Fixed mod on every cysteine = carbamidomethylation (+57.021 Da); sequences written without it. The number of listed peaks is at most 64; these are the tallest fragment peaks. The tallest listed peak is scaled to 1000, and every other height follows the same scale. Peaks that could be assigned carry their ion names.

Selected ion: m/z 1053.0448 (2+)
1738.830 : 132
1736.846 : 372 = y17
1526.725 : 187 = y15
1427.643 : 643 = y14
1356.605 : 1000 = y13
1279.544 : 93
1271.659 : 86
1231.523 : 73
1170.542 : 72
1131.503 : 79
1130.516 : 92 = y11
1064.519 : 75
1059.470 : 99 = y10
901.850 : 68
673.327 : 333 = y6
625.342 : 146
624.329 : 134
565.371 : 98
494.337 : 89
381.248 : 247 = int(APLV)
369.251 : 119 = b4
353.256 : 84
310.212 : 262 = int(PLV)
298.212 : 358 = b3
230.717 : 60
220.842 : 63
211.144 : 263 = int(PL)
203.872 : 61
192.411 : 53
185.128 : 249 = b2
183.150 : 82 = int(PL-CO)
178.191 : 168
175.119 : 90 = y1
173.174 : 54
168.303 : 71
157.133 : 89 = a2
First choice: ALLAPLVAPEAGEAEPGSQER (near certain, 99%)
Modified residues: none; Molecular formula: C91H149N25O32; Calculated mass: 2104.0800 Da; Bond coverage: 10 of 20; From protein: Kinesin light chain 2 (KLC2, Q9H0B6); Position in protein: 37-57; Species: Homo sapiens; Order not shown by the fragments: A1-L2, P5-L6, P9-E10, G12-E15, P16-E20

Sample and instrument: Source organism: Homo sapiens. RPE pellets freeze/thawed, differential centrifugation to organelle-enriched fraction; surfactant cocktail extraction, precipitation, on-pellet tryptic digestion; nano-LC (65 cm C18, 180 min) Orbitrap Fusion Lumos DDA, HCD, 240k MS1 (IonStar label-free). Sample details: material: retinal pigment epithelium, organelle-enriched fraction; clinical group: no AMD (Minnesota Grading System stage 1). The peptides result from digestion with trypsin. The experiment used Orbitrap Fusion Lumos as its mass spectrometer.